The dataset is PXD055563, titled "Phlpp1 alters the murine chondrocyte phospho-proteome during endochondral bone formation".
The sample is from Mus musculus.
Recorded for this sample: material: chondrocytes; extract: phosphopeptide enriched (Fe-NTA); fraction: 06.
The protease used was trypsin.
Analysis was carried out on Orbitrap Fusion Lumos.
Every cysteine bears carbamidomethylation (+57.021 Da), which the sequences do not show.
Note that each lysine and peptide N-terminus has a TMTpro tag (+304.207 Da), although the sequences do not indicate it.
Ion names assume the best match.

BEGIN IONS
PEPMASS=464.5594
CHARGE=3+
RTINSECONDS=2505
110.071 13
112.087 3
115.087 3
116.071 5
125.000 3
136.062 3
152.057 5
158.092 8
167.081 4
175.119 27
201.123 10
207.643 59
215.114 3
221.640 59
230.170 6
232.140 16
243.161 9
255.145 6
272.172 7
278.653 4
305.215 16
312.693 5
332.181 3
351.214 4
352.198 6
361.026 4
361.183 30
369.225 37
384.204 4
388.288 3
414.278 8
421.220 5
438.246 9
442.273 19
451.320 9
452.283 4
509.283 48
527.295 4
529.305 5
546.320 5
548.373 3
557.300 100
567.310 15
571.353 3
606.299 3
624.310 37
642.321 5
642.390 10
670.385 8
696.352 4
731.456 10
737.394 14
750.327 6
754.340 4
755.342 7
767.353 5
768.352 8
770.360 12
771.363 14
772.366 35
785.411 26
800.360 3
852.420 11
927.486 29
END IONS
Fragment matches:
110.071: immonium H
112.087: immonium R-NH3
158.092: y(1)-NH3
175.119: y(1)
221.640: b(1)++
255.145: y(2)-NH3
272.172: y(2)
305.215: intact tag
351.214: y(3)-H2O
352.198: y(3)-NH3
369.225: y(3)
384.204: b(4)-H2O++
414.278: a(1)
438.246: y(4)-H3PO4
442.273: b(1)
509.283: y(5)-H3PO4
529.305: a(2)
557.300: b(2)
624.310: y(6)-H3PO4
642.390: a(3)
670.385: b(3)
737.394: y(7)-H3PO4
785.411: b(4)
852.420: y(8)-H3PO4
Candidate: HDLDAS[Phospho]PPR
Match confidence: 0.99
Modified residues: phosphorylation on S6
Theoretical neutral mass: 1390.6567 Da
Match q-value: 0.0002
Source protein: BUD13 homolog (Bud13, Q8R149)
Position in protein: 233-241
Species: Mus musculus
Stretches of unproven order: A5-S6